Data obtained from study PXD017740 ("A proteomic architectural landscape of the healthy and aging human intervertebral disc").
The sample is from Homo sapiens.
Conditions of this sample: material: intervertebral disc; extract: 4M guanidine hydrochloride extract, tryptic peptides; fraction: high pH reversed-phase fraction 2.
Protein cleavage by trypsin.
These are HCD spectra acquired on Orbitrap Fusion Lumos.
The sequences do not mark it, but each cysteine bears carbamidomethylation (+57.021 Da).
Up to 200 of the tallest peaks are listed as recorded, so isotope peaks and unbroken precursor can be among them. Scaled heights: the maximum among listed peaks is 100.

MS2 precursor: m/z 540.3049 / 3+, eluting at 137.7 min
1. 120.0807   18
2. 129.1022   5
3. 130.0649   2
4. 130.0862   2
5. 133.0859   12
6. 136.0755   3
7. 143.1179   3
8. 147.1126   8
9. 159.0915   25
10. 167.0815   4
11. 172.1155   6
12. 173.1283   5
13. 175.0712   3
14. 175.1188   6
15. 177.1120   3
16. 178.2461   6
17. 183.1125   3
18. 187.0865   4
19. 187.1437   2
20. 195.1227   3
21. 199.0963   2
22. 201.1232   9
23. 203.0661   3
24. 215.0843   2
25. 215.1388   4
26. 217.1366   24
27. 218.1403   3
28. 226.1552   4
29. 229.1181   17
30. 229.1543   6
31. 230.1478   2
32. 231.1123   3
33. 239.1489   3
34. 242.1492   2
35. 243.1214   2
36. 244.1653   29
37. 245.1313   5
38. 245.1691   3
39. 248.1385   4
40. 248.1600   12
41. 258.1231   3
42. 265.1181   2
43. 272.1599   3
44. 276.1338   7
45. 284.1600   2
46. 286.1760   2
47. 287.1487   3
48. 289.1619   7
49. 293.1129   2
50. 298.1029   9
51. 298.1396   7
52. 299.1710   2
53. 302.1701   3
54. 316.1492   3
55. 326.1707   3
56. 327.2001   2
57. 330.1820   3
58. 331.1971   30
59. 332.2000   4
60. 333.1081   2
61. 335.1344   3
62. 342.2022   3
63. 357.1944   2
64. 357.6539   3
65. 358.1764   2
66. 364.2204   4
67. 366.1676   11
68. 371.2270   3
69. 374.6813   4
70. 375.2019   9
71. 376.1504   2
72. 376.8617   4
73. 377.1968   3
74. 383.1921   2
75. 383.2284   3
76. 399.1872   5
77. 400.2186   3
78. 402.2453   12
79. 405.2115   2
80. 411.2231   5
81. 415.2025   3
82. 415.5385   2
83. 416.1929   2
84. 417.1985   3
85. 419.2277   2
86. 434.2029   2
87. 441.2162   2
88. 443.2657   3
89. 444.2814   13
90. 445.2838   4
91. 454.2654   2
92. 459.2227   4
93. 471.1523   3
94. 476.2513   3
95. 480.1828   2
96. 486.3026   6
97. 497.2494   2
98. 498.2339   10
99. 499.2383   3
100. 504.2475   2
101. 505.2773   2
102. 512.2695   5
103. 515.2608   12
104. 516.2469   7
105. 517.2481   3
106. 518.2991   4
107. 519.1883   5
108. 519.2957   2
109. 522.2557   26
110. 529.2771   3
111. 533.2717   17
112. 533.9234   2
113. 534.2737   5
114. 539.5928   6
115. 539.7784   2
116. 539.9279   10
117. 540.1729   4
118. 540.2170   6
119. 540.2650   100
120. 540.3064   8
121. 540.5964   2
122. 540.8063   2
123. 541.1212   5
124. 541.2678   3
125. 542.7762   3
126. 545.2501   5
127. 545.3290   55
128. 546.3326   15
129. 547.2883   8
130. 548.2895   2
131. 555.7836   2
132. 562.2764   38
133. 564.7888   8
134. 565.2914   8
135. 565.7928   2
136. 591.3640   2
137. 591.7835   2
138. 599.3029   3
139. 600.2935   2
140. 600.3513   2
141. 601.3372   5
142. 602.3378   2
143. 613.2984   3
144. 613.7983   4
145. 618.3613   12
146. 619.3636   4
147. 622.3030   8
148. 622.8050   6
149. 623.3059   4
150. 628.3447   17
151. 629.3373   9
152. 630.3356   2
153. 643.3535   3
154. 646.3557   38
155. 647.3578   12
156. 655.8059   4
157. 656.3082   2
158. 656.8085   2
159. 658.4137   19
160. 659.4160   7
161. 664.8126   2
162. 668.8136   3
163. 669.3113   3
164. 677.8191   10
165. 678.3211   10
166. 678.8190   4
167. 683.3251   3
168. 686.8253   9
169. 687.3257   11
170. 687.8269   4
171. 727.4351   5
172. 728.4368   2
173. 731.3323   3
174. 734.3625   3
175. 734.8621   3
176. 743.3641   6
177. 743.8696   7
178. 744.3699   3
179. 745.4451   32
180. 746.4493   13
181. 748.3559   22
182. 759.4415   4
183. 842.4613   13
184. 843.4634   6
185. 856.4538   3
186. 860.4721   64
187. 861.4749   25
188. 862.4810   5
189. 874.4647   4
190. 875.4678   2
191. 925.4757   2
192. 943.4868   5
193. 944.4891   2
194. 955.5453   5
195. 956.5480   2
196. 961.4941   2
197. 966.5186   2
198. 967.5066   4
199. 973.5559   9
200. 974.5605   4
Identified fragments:
147.1126	y1 +K
244.1653	y2 +P
331.1971	y3 +S
444.2814	y4 +I
545.3290	y5 +T
658.4137	y6 +L
745.4451	y7 +S
860.4721	y8 +D
973.5559	y9 +I
276.1338	b2 +QF
375.2019	b3 +V
476.2513	b4 +T
533.2717	b5 +G
646.3557	b6 +I
759.4415	b7 +I
874.4647	b8 +D
961.4941	b9 +S
129.1022	y1-H2O
130.0862	y1-NH3
226.1552	y2-H2O
727.4351	y7-H2O
364.2204	y7-H2O++
842.4613	y8-H2O
955.5453	y9-H2O
258.1231	b2-H2O
357.1944	b3-H2O
358.1764	b3-NH3
459.2227	b4-NH3
515.2608	b5-H2O
516.2469	b5-NH3
628.3447	b6-H2O
856.4538	b8-H2O
943.4868	b9-H2O
248.1385	a2
505.2773	a5
618.3613	a6
540.3064	parent+++
173.1283	int(VT-CO)
175.0712	int(DS-CO)
183.1125	int(VT-H2O)
187.1437	int(LT-CO)
201.1232	int(VT)
203.0661	int(DS)
215.1388	int(LT)
229.1181	int(ID)
272.1599	int(TGI)
284.1600	int(SLT-H2O)
298.1396	int(IDS-H2O)
302.1701	int(SLT)
316.1492	int(IDS)
342.2022	int(IID)
371.2270	int(VTGI)
405.2115	int(FVTG)
417.1985	int(DSLT)
120.0807	imm. F
245.1691	y2 iso1
332.2000	y3 iso1
445.2838	y4 iso1
517.2481	b5-NH3 iso1
534.2737	b5 iso1
546.3326	y5 iso1
619.3636	a6 iso1
647.3578	b6 iso1
659.4160	y6 iso1
728.4368	y7-H2O iso1
746.4493	y7 iso1
843.4634	y8-H2O iso1
861.4749	y8 iso1
862.4810	y8 iso2
875.4678	b8 iso1
944.4891	b9-H2O iso1
956.5480	y9-H2O iso1
974.5605	y9 iso1
Putative peptide: QFVTGIIDSLTISPK
ID confidence: 0.99
Mods: none | Elemental formula: C74H123N17O23 | Precursor mass error: -3.0 ppm | From protein: Matrilin-2 (MATN2, O00339) | Position in protein: 676-690 | Protein's organism: Homo sapiens | Observed mass: 1617.893 Da